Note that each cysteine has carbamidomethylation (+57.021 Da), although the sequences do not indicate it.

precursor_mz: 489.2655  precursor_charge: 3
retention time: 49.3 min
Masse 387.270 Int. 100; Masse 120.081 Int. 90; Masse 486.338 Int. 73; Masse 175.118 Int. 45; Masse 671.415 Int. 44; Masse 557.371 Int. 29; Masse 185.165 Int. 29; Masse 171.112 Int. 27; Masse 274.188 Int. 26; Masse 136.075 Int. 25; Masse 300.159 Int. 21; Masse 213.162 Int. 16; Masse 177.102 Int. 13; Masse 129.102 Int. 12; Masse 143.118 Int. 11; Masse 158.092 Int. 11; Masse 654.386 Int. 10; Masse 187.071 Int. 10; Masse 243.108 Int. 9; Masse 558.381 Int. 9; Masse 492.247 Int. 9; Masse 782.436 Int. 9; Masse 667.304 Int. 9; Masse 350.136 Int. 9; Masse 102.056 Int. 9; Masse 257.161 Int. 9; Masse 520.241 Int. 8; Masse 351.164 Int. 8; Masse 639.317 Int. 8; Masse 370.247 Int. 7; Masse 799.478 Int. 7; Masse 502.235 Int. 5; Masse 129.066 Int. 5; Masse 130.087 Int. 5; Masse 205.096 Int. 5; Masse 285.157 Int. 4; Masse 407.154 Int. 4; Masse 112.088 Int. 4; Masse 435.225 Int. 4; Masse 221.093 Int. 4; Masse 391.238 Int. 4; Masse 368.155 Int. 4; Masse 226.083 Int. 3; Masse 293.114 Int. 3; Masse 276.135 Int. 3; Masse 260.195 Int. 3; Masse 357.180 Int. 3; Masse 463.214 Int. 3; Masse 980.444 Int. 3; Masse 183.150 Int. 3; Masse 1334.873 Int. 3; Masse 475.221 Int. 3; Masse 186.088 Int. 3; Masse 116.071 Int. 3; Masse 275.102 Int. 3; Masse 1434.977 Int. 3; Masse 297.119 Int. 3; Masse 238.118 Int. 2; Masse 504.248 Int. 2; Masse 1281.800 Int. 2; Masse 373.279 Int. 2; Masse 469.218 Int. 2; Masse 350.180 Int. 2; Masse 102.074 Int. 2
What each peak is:
y1	175.118
y2	274.188
y3	387.270
y4	486.338
y5	557.371
y6	671.415
y7	799.478
b2	171.112
b3	300.159
b4	463.214
b5	520.241
b6	667.304
b9	980.444
y1-17	158.092
y2-17	257.161
y3-17	370.247
y6-17	654.386
b5-18	502.235
a2	143.118
a4	435.225
int(GF-28)	177.102
int(NA)	186.088
int(GE)	187.071
int(GF)	205.096
int(YG)	221.093
int(QN)	243.108
int(EY-18)	275.102
int(FQ)	276.135
int(NAV)	285.157
int(EY)	293.114
int(GEYG)	407.154
immonium E	102.056
immonium R-17	112.088
immonium F	120.081
immonium Y	136.075
Proposed peptide: LGEYGFQNAVLVR
How sure: confident
Modified residues: none | Chemical formula: C67H104N18O19 | Mass error: +1.5 ppm | Matched intensity: 79% | Cleavages seen: 11 of 12 | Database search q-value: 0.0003 | Source protein: Albumin (Alb, P02770) | Precursor neutral mass: 1464.775 Da | Residues the ladder does not order: L1-G2

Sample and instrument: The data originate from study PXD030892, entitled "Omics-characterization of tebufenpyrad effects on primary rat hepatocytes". The sample was prepared from Rattus norvegicus. The proteins underwent trypsin digestion. Instrument: Q Exactive.